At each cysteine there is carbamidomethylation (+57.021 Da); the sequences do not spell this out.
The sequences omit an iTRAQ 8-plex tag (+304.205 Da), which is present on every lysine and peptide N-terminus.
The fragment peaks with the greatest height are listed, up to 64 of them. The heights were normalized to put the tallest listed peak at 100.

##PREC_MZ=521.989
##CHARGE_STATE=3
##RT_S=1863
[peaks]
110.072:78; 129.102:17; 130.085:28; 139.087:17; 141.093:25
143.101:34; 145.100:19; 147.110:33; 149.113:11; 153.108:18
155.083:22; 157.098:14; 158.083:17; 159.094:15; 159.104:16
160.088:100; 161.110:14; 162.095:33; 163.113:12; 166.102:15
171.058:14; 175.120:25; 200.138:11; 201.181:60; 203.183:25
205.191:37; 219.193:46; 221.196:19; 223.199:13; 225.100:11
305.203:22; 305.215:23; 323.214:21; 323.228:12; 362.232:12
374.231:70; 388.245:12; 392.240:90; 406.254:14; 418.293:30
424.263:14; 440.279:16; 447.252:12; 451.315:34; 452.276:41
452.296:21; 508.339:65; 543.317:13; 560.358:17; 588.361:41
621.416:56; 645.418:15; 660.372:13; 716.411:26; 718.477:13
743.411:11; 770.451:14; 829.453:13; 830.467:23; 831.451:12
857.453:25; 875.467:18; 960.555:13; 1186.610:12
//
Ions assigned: y1 = 451.315, y2 = 508.339, y3 = 621.416, b1 = 392.240, b3 = 588.361, b4 = 716.411, b5 = 830.467, a3 = 560.358
Plausible peptides:
  SPVQNILGK: 0.99
Elemental formula: C56[13C]14H122N18[15N]2O19
Explained intensity: 21%
Backbone bonds with an ion: 7 of 8
Residues whose order the peaks leave open: P2-V3

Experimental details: The sample was sourced from Mus musculus. Recorded for this sample: material: cultured fibroblast cells; time: 24 h treatment; medium: DMEM with 10% fetal bovine serum; mixed in run: normal NIH-3T3 and Ras-transformed NIH-3T3 cells treated with vehicle (DMSO), geldanamycin, PU-H71 or pochoxime A. Digestion of the proteins employed trypsin. Instrument | TripleTOF 5600.